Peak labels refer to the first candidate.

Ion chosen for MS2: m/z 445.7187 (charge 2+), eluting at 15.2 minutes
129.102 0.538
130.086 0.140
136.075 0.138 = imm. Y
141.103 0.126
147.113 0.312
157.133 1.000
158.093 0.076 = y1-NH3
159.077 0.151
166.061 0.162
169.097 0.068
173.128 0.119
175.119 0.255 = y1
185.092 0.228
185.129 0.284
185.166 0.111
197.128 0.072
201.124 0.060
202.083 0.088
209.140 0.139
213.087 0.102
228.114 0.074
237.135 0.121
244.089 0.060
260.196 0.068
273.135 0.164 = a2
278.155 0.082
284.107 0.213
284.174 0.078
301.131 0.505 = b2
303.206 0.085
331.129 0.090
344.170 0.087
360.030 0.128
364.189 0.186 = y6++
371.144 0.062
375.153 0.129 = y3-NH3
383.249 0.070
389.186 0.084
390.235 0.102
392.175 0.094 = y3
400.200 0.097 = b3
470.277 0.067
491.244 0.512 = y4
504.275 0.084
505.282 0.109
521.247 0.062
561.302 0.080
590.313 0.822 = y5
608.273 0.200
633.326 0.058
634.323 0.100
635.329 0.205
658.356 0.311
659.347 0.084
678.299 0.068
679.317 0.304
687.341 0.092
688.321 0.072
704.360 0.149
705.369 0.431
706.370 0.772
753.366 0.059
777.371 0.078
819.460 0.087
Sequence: YHVVGC[Carbamidomethyl]R
Probability correct: 98%
Alternative assignments: nothing close
Calculated monoisotopic mass: 889.4229 Da
Cleavages seen: 5 of 6
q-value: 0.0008
Protein: Stabilin-1 (Stab1, Q8R4Y4)
Residues: 1646-1652
Species: Mus musculus
Observed mass: 889.423 Da
Likely also present: ALAENSGVK, charge 2, m/z 444.74; its peaks: 147.11 -> y1 | 185.13 -> b2 | 303.21 -> y3 | 390.24 -> y4 | 633.33 -> y6 | 704.36 -> y7

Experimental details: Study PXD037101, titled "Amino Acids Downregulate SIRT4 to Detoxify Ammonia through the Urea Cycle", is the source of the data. The sample derives from Mus musculus. Sample conditions: material: liver; extract: carbamyl-lysine peptide immunoenrichment. Digestion of the proteins employed trypsin. The peptide ions were fragmented by HCD; the mass spectrometer was Orbitrap Fusion Lumos.